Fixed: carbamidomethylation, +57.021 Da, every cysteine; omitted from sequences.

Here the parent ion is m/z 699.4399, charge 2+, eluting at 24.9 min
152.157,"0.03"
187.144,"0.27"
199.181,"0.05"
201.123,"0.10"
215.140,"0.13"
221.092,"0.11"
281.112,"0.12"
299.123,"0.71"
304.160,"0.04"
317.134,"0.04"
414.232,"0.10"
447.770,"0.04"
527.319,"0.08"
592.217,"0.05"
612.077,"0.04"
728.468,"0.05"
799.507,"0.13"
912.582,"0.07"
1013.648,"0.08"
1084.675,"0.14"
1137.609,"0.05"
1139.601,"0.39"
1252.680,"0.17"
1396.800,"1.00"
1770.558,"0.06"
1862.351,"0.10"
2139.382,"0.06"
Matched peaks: 187.14 a2, 215.14 b2, 728.47 y7, 799.51 y8, 912.58 y9, 1013.65 y10, 1084.68 y11
Likeliest peptide: TLVATLAVALNALK - 0.90
Elemental formula: C64H116N16O18; Precursor mass error: -0.1 ppm; Matched intensity: 21%; Backbone bonds with an ion: 6 of 13; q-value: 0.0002; Protein: Protein translocase subunit SecA (secA, O25475); Precursor neutral mass: 1396.865 Da; Order not shown by the fragments: T1-L2, V8-K14

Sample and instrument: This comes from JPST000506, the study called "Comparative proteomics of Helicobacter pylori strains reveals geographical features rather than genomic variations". Experimental condition: organism: Helicobacter pylori. Proteins were subjected to digestion with trypsin.